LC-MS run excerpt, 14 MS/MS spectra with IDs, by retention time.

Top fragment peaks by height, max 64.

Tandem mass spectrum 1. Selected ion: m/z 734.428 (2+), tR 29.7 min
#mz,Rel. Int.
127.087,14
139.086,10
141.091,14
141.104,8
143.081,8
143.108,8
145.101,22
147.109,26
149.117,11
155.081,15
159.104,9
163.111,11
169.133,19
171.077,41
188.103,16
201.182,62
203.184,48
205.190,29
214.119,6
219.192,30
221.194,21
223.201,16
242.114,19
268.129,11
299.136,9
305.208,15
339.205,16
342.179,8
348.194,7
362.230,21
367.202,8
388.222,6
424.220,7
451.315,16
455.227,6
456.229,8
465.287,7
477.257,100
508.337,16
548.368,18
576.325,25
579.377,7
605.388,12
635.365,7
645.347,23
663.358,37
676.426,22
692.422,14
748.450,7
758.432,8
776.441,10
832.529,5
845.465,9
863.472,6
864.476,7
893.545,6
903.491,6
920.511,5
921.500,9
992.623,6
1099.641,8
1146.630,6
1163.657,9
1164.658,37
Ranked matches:
1) (itraq8)-GDVSISGPK(itraq8)	99%
Intensity explained: 34%
Cleavages seen: 8 of 8
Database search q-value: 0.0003
Stretches of unproven order: none
Fragment assignments: [(242.114, "SGP internal"), (305.208, "whole tag"), (362.230, "b1"), (451.315, "y1"), (477.257, "b2"), (548.368, "y2"), (576.325, "b3"), (605.388, "y3"), (635.365, "a4"), (645.347, "b4-H2O"), (663.358, "b4"), (692.422, "y4"), (748.450, "a5"), (758.432, "b5-H2O"), (776.441, "b5"), (845.465, "b6-H2O"), (863.472, "b6"), (864.476, "b6 isotope")]

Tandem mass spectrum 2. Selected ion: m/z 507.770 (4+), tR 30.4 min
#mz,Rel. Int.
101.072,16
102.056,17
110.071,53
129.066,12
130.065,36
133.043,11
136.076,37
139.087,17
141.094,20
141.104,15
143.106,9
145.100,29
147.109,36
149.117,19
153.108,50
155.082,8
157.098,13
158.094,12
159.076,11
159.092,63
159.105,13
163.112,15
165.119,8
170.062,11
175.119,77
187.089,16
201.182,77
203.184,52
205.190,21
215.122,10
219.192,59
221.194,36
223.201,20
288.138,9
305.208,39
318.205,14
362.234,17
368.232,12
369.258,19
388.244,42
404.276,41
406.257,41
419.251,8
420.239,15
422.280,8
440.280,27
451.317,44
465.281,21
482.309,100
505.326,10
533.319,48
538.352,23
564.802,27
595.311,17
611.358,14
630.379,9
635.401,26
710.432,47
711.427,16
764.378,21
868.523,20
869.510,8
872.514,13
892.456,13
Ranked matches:
1) (itraq8)-TWGDAGAASGGGTPSK(itraq8)	90%
Intensity explained: 15%
Cleavages seen: 6 of 15
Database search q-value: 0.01
Stretches of unproven order: W2-D4, A5-G6, A7-T13
Fragment assignments: [(159.092, "W immonium"), (318.205, "y3^2"), (406.257, "b1"), (451.317, "y1"), (538.352, "y2"), (635.401, "y3"), (764.378, "b4"), (892.456, "b6")]

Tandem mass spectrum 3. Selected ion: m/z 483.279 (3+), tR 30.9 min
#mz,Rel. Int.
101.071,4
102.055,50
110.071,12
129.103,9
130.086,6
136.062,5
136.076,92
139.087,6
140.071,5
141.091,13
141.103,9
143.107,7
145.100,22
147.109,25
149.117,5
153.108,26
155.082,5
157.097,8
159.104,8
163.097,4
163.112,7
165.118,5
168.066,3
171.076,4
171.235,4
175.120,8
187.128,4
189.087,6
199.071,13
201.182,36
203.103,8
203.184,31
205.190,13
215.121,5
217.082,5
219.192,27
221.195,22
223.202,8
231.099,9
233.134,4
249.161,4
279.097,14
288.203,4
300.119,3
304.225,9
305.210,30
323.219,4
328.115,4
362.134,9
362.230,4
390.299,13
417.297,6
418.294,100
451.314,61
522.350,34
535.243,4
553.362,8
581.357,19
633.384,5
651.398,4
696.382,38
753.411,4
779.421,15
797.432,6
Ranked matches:
1) (itraq8)-LYDTEAK(itraq8)	98%
Intensity explained: 54%
Cleavages seen: 6 of 6
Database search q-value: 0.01
Organism: Capra hircus
Stretches of unproven order: none
Fragment assignments: [(102.055, "E immonium"), (136.076, "Y immonium"), (189.087, "DT-CO internal"), (199.071, "DT-H2O internal"), (217.082, "DT internal"), (279.097, "YD internal"), (305.210, "whole tag"), (390.299, "a1"), (418.294, "b1"), (451.314, "y1"), (522.350, "y2"), (553.362, "a2"), (581.357, "b2"), (633.384, "y3-H2O"), (651.398, "y3"), (696.382, "b3"), (779.421, "b4-H2O"), (797.432, "b4")]

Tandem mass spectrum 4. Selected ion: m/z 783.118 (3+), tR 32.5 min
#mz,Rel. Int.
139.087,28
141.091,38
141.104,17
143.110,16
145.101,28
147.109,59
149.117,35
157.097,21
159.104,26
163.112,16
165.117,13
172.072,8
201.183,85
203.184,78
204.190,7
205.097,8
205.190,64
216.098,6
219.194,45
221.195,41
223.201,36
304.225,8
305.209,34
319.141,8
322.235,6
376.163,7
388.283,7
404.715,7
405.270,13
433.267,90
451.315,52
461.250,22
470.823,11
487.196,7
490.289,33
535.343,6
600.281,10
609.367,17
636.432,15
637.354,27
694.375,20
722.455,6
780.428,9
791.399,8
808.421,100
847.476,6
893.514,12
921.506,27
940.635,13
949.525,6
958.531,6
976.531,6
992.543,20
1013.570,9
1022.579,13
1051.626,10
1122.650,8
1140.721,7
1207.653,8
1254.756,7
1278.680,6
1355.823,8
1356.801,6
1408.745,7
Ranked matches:
1) (itraq8)-QGFGNIATNAEGK(itraq8)K(itraq8)	99%
Intensity explained: 40%
Cleavages seen: 12 of 13
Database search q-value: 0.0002
Organism: Capra hircus
Stretches of unproven order: G12-K13
Fragment assignments: [(305.209, "whole tag"), (319.141, "FGN internal"), (376.163, "GFGN internal"), (405.270, "a1"), (433.267, "b1"), (451.315, "y1"), (470.823, "y3^2"), (490.289, "b2"), (535.343, "y4^2"), (609.367, "a3"), (637.354, "b3"), (694.375, "b4"), (780.428, "a5"), (791.399, "b5-NH3"), (808.421, "b5"), (847.476, "y11-NH3^2"), (893.514, "a6"), (921.506, "b6"), (940.635, "y3"), (949.525, "y13-NH3^2"), (992.543, "b7"), (1140.721, "y5"), (1207.653, "b9"), (1254.756, "y6"), (1278.680, "b10"), (1355.823, "y7")]

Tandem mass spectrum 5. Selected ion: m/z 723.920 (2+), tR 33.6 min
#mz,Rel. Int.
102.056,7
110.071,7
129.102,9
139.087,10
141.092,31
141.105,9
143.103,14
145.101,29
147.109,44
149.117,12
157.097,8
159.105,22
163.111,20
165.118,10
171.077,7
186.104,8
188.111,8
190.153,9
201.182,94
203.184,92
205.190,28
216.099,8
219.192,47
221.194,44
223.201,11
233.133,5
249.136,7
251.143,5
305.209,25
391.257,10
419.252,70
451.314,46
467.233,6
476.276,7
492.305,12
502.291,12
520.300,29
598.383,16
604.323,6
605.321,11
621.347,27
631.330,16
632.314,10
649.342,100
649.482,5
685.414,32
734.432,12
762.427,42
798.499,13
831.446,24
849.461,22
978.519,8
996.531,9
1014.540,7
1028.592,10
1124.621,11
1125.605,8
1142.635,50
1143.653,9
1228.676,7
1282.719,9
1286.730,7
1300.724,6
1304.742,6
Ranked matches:
1) (itraq8)-NTEISFK(itraq8)	99%
Intensity explained: 42%
Cleavages seen: 6 of 6
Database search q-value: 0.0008
Stretches of unproven order: none
Fragment assignments: [(102.056, "E immonium"), (305.209, "whole tag"), (391.257, "a1"), (419.252, "b1"), (451.314, "y1"), (492.305, "a2"), (502.291, "b2-H2O"), (520.300, "b2"), (598.383, "y2"), (621.347, "a3"), (631.330, "b3-H2O"), (632.314, "b3-NH3"), (649.342, "b3"), (685.414, "y3"), (734.432, "a4"), (762.427, "b4"), (798.499, "y4"), (831.446, "b5-H2O"), (849.461, "b5"), (978.519, "b6-H2O"), (996.531, "b6"), (1028.592, "y6")]

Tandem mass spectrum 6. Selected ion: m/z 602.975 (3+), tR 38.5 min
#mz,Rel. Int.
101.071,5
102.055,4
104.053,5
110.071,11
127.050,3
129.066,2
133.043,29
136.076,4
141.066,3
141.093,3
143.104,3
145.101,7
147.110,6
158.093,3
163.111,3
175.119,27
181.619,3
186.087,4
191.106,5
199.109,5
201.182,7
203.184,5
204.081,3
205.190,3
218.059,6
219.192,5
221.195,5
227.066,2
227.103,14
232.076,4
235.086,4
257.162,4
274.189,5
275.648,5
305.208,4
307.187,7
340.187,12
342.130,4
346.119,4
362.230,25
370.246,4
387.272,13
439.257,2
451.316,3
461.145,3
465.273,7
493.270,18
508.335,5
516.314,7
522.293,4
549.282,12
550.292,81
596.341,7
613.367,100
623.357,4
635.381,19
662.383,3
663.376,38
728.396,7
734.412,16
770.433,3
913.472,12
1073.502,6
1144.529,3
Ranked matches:
1) (itraq8)-GMGLAC(cam)GQDPELVR	99%
Intensity explained: 81%
Cleavages seen: 12 of 13
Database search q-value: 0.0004
Organism: Capra hircus
Stretches of unproven order: G7-Q8
Fragment assignments: [(101.071, "Q immonium"), (102.055, "E immonium"), (104.053, "M immonium"), (133.043, "C(cam) immonium"), (158.093, "y1-NH3"), (175.119, "y1"), (186.087, "GQ internal"), (199.109, "PE-CO internal"), (204.081, "AC(cam)-CO internal"), (218.059, "C(cam)G internal"), (227.103, "PE internal"), (232.076, "AC(cam) internal"), (257.162, "y2-NH3"), (274.189, "y2"), (307.187, "y5^2"), (340.187, "PEL internal"), (342.130, "DPE internal"), (346.119, "C(cam)GQ internal"), (362.230, "b1"), (370.246, "y3-NH3"), (387.272, "y3"), (439.257, "PELV internal"), (461.145, "C(cam)GQD internal"), (465.273, "a2"), (493.270, "b2"), (516.314, "y4"), (522.293, "a3"), (550.292, "b3"), (596.341, "y5-NH3"), (613.367, "y5"), (635.381, "a4"), (663.376, "b4"), (728.396, "y6"), (734.412, "b5"), (913.472, "y8"), (1073.502, "y9"), (1144.529, "y10")]

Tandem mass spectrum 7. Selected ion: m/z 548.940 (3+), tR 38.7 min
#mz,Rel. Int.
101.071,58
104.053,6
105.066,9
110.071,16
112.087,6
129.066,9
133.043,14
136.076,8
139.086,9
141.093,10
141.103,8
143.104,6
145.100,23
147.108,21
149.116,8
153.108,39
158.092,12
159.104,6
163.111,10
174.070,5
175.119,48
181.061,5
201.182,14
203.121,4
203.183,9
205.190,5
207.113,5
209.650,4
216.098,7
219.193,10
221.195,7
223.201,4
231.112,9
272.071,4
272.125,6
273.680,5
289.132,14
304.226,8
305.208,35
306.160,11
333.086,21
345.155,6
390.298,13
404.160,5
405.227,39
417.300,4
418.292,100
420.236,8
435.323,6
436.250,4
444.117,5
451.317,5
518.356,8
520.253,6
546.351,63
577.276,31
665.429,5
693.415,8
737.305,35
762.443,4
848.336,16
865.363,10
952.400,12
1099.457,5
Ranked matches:
1) (itraq8)-IQFSQC(cam)GDVMR	99%
Intensity explained: 61%
Cleavages seen: 10 of 10
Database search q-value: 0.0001
Organism: Capra hircus
Stretches of unproven order: none
Fragment assignments: [(101.071, "Q immonium"), (104.053, "M immonium"), (112.087, "R-NH3 immonium"), (133.043, "C(cam) immonium"), (158.092, "y1-NH3"), (175.119, "y1"), (203.121, "y3^2"), (216.098, "SQ internal"), (272.125, "GDV internal"), (289.132, "y2-NH3"), (306.160, "y2"), (333.086, "C(cam)GD internal"), (390.298, "a1"), (405.227, "y3"), (418.292, "b1"), (518.356, "a2"), (520.253, "y4"), (546.351, "b2"), (577.276, "y5"), (665.429, "a3"), (693.415, "b3"), (737.305, "y6"), (762.443, "b4-H2O"), (848.336, "y7-NH3"), (865.363, "y7"), (952.400, "y8"), (1099.457, "y9")]

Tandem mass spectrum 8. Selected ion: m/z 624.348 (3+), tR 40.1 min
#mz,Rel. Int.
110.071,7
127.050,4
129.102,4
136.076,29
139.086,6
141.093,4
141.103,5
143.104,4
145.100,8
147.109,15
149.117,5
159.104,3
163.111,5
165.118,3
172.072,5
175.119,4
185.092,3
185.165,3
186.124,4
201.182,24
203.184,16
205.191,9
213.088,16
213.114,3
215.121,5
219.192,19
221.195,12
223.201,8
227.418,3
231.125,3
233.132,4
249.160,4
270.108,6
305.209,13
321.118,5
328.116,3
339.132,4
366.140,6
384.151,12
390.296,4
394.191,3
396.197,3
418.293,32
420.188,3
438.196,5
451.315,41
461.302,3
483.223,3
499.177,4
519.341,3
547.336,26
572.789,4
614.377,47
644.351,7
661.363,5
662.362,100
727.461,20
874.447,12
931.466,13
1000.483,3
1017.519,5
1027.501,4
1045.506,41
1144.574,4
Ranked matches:
1) (itraq8)-LEDPDGNVLYK(itraq8)	99%
Intensity explained: 64%
Cleavages seen: 9 of 10
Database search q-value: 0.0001
Stretches of unproven order: P4-D5
Fragment assignments: [(136.076, "Y immonium"), (172.072, "GN internal"), (185.092, "DP-CO internal"), (213.088, "DP internal"), (270.108, "PDG internal"), (305.209, "whole tag"), (384.151, "PDGN internal"), (390.296, "a1"), (418.293, "b1"), (451.315, "y1"), (519.341, "a2"), (547.336, "b2"), (614.377, "y2"), (644.351, "b3-H2O"), (662.362, "b3"), (727.461, "y3"), (874.447, "b5"), (931.466, "b6"), (1027.501, "b7-H2O"), (1045.506, "b7"), (1144.574, "b8")]

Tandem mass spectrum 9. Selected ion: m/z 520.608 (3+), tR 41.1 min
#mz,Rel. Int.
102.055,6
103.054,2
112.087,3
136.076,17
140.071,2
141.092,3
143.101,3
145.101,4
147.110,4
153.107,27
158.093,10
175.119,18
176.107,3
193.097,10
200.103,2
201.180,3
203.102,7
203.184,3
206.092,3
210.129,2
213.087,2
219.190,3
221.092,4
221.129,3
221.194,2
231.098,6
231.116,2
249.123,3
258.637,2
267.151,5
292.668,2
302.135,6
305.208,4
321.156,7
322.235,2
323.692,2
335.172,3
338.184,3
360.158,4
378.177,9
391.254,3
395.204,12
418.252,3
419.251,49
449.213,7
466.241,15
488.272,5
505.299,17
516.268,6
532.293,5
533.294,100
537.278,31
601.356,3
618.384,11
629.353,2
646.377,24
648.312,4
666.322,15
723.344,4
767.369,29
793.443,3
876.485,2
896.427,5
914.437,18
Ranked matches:
1) (itraq8)-NNLFTEAAGYR	99%
Intensity explained: 80%
Cleavages seen: 10 of 10
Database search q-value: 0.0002
Stretches of unproven order: none
Fragment assignments: [(102.055, "E immonium"), (112.087, "R-NH3 immonium"), (136.076, "Y immonium"), (158.093, "y1-NH3"), (175.119, "y1"), (193.097, "GY-CO internal"), (200.103, "AAG internal"), (203.102, "TE-CO internal"), (213.087, "TE-H2O internal"), (221.092, "GY internal"), (221.129, "FT-CO internal"), (231.098, "TE internal"), (249.123, "FT internal"), (302.135, "TEA internal"), (321.156, "y2-NH3"), (338.184, "y2"), (378.177, "y3-NH3"), (395.204, "y3"), (419.251, "b1"), (449.213, "y4-NH3"), (466.241, "y4"), (505.299, "a2"), (516.268, "b2-NH3"), (533.294, "b2"), (537.278, "y5"), (618.384, "a3"), (629.353, "b3-NH3"), (646.377, "b3"), (648.312, "y6-H2O"), (666.322, "y6"), (767.369, "y7"), (876.485, "b5-H2O"), (896.427, "y8-H2O"), (914.437, "y8")]

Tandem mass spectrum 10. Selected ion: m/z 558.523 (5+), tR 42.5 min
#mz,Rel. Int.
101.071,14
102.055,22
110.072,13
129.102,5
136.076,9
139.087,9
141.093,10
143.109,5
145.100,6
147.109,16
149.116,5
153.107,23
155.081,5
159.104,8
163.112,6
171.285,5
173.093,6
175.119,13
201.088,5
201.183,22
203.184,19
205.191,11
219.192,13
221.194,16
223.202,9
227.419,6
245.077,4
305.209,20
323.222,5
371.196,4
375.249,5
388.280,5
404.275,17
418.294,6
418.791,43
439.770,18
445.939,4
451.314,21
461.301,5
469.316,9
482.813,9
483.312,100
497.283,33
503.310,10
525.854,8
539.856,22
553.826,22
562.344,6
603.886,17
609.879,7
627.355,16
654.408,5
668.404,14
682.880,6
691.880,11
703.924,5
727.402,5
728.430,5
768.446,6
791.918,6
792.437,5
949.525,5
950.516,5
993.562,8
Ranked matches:
1) (itraq8)-VK(itraq8)EIQEAEFLDEAAK(itraq8)R	99%
Intensity explained: 57%
Cleavages seen: 13 of 15
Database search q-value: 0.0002
Stretches of unproven order: A13-K15
Fragment assignments: [(101.071, "Q immonium"), (102.055, "E immonium"), (173.093, "EA-CO internal"), (175.119, "y1"), (201.088, "EA internal"), (245.077, "DE internal"), (305.209, "whole tag"), (375.249, "y4^2"), (404.275, "b1"), (418.791, "b2^2"), (439.770, "y5^2"), (483.312, "b3^2"), (497.283, "y6^2"), (539.856, "b4^2"), (553.826, "y7^2"), (562.344, "K(itraq8)E internal"), (603.886, "b5^2"), (627.355, "y8^2"), (668.404, "b6^2"), (682.880, "y9-H2O^2"), (691.880, "y9^2"), (703.924, "b7^2"), (727.402, "y10^2"), (768.446, "b8^2"), (791.918, "y11^2"), (993.562, "y6")]

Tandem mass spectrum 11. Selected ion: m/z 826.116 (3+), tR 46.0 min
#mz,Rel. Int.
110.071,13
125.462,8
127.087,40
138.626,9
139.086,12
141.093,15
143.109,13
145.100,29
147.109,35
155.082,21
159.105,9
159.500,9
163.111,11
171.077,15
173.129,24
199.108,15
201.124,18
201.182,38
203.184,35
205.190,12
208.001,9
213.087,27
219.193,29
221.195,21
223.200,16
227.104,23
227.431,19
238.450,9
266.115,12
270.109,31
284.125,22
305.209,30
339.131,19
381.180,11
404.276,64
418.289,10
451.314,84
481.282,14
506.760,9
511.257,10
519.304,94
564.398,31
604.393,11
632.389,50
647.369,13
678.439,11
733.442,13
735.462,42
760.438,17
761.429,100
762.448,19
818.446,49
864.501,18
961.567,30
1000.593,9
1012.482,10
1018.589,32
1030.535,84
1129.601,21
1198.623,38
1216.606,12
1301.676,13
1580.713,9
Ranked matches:
1) (itraq8)-VDIEGPDVSLEGPEGNLK(itraq8)	99%
Intensity explained: 57%
Cleavages seen: 14 of 17
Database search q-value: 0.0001
Organism: Capra hircus
Stretches of unproven order: P6-D7, S9-E11
Fragment assignments: [(127.087, "GP-CO internal"), (155.082, "GP internal"), (213.087, "PD internal"), (305.209, "whole tag"), (404.276, "b1"), (451.314, "y1"), (481.282, "y6^2"), (519.304, "b2"), (564.398, "y2"), (604.393, "a3"), (632.389, "b3"), (678.439, "y3"), (735.462, "y4"), (761.429, "b4"), (818.446, "b5"), (864.501, "y5"), (961.567, "y6"), (1018.589, "y7"), (1030.535, "b7"), (1129.601, "b8"), (1198.623, "b9-H2O")]

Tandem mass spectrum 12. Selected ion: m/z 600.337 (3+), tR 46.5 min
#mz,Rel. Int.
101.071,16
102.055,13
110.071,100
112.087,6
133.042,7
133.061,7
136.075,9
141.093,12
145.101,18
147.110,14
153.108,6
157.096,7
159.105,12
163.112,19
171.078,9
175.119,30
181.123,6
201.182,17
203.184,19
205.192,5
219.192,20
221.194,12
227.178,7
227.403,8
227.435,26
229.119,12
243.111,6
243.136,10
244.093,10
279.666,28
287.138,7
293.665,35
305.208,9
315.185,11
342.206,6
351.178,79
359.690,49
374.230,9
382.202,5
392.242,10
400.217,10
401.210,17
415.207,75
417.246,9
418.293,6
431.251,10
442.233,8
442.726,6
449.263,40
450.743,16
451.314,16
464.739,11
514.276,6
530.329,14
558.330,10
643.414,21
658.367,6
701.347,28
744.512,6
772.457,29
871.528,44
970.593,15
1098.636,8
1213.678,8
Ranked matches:
1) (itraq8)-SGHDQVVELLLER	99%
Intensity explained: 59%
Cleavages seen: 11 of 12
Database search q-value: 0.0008
Stretches of unproven order: L11-E12
Fragment assignments: [(101.071, "Q immonium"), (102.055, "E immonium"), (110.071, "H immonium"), (112.087, "R-NH3 immonium"), (175.119, "y1"), (229.119, "VE internal"), (244.093, "DQ internal"), (287.138, "y2-NH3"), (293.665, "b3^2"), (351.178, "b4^2"), (392.242, "b1"), (400.217, "y3-NH3"), (415.207, "b5^2"), (417.246, "y3"), (431.251, "b2-H2O"), (449.263, "b2"), (464.739, "b6^2"), (514.276, "b7^2"), (530.329, "y4"), (558.330, "a3"), (643.414, "y5"), (701.347, "b4"), (772.457, "y6"), (871.528, "y7"), (970.593, "y8"), (1098.636, "y9"), (1213.678, "y10")]

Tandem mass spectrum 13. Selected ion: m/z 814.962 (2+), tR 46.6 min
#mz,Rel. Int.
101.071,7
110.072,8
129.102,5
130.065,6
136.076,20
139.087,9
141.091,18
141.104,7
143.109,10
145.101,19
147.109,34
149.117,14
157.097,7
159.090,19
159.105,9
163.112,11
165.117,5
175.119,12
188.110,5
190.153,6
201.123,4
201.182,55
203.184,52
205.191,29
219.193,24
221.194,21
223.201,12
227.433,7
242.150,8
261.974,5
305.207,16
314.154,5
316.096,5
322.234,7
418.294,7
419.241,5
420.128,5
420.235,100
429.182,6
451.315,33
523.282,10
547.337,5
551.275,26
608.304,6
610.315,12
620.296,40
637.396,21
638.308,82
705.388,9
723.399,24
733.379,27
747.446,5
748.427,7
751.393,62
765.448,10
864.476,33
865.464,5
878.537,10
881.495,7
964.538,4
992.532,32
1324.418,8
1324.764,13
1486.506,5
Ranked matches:
1) (itraq8)-DMSIIQWK(itraq8)	99%
Intensity explained: 52%
Cleavages seen: 7 of 7
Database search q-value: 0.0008
Stretches of unproven order: none
Fragment assignments: [(101.071, "Q immonium"), (159.090, "W immonium"), (201.123, "SI internal"), (242.150, "IQ internal"), (420.235, "b1"), (451.315, "y1"), (523.282, "a2"), (551.275, "b2"), (610.315, "a3"), (620.296, "b3-H2O"), (637.396, "y2"), (638.308, "b3"), (723.399, "a4"), (733.379, "b4-H2O"), (748.427, "y3-NH3"), (751.393, "b4"), (765.448, "y3"), (864.476, "b5"), (878.537, "y4"), (964.538, "a6"), (992.532, "b6")]

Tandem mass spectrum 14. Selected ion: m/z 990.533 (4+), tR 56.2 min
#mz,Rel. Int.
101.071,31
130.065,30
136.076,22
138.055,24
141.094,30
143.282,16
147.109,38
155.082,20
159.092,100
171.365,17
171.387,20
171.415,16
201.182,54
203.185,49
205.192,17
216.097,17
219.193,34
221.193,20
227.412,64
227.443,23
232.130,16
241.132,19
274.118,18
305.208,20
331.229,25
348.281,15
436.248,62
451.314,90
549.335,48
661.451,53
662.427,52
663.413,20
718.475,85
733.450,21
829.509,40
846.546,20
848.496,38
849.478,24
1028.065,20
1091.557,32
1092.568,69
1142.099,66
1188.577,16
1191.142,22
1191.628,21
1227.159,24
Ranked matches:
1) (itraq8)-MLLADQDQSWK(itraq8)EEVVAM(ox)QSWLQGPLK(itraq8)	90%
Intensity explained: 50%
Cleavages seen: 11 of 25
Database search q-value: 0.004
Stretches of unproven order: Q6-D7, Q8-V15, A16-L21, P24-L25
Fragment assignments: [(101.071, "Q immonium"), (155.082, "GP internal"), (159.092, "W immonium"), (216.097, "QS internal"), (274.118, "SW internal"), (305.208, "whole tag"), (331.229, "y3^2"), (436.248, "b1"), (451.314, "y1"), (549.335, "b2"), (661.451, "y3"), (662.427, "b3"), (718.475, "y4"), (733.450, "b4"), (829.509, "y5-NH3"), (846.546, "y5"), (848.496, "b5"), (1091.557, "b7"), (1191.142, "b15^2")]

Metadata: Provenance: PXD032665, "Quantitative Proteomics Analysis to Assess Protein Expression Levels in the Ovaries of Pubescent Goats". Material from Capra hircus was analysed. Sample conditions: strain: Anhui white goat; material: ovary; itraq mix: prepubertal and pubertal ovaries. Digestion: trypsin. Instrument: Q Exactive HF.